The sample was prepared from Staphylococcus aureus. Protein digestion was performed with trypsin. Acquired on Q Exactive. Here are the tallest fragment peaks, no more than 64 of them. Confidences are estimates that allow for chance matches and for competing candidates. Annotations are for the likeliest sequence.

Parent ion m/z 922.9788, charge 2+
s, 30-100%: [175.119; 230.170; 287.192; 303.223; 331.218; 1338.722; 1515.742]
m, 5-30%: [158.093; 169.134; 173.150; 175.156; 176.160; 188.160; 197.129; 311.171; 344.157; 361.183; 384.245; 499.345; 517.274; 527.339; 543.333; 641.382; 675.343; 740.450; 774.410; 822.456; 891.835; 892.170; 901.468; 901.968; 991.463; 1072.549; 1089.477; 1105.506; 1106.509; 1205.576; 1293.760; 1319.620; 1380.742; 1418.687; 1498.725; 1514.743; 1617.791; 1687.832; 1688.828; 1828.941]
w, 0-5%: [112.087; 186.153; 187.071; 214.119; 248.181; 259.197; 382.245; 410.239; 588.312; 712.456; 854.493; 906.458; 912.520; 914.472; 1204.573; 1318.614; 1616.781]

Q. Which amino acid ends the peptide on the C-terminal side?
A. Arginine, R.

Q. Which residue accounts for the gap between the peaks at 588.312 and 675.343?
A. The step is 87.031; serine (S) has residue mass 87.032 and matches it.

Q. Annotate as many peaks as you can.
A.
Imm-R-NH3	112.087
y1-NH3	158.093
y1	175.119
internal GVG	214.119
intact tag	230.170
a1	303.223
internal PVN	311.171
b1	331.218
y3-NH3	344.157
y3	361.183
internal PVNV	410.239
a3	499.345
y5	517.274
b3	527.339
y6	588.312
b4	641.382
y7	675.343
a5	712.456
b5	740.450
y8	774.410
b6	854.493
parent-NH3²⁺	914.472
y10	991.463
y11	1105.506
y12	1204.573
y13	1318.614
y15	1514.743

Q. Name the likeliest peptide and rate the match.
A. (tmt)-TPVNVNGC(cam)VSAGVGER
Est. probability: 0.99